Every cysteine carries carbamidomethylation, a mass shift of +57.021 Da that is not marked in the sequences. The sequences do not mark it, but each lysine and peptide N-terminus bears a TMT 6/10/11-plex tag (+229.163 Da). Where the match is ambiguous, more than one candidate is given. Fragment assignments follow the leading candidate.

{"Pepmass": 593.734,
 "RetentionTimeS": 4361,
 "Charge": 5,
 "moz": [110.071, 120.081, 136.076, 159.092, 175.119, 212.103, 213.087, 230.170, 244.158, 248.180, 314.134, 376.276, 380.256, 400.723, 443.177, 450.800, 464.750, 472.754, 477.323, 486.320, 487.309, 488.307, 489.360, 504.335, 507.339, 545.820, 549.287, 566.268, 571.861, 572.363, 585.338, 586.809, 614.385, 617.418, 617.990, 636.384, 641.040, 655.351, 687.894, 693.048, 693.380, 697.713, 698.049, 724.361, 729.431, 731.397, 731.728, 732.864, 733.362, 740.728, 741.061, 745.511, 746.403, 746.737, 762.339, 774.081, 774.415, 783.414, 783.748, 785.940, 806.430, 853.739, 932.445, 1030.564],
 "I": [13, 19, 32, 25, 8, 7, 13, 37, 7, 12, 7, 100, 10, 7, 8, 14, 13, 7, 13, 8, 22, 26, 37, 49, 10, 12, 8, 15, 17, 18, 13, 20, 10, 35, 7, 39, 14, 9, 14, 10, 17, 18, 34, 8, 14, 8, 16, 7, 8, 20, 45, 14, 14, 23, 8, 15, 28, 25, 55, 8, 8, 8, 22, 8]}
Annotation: 376.28 y1 | 504.34 y2 | 617.42 y3 | 450.80 b4^2 | 507.34 b5^2 | 571.86 b6^2 | 636.38 b7^2 | 729.43 b8^2 | 697.71 b13^3 | 740.73 b14^3 | 783.41 b15^3 | 486.32 y2-18 | 487.31 y2-17 | 244.16 y2-17^2 | 136.08 immonium Y | 159.09 immonium W | 230.17 intact tag | 572.36 b6^2 iso1 | 698.05 b13^3 iso1 | 741.06 b14^3 iso1 | 783.75 b15^3 iso1
Peptide: AIKELEEWYARQDEQLQK [99%]
Theoretical neutral mass: 2963.6325 Da; Intensity explained: 53%; Bonds covered: 10 of 17; Residues whose order the peaks leave open: A1-E4, Y9-D13

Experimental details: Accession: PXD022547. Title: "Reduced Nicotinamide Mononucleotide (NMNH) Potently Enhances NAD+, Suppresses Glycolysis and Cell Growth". Species of origin: Homo sapiens. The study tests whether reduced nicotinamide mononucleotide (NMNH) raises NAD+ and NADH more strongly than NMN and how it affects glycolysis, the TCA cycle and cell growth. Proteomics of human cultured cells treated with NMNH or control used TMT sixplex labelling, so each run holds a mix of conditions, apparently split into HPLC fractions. For digestion, trypsin was used. The mass spectrometer used was Orbitrap Fusion Lumos, with HCD as the fragmentation method.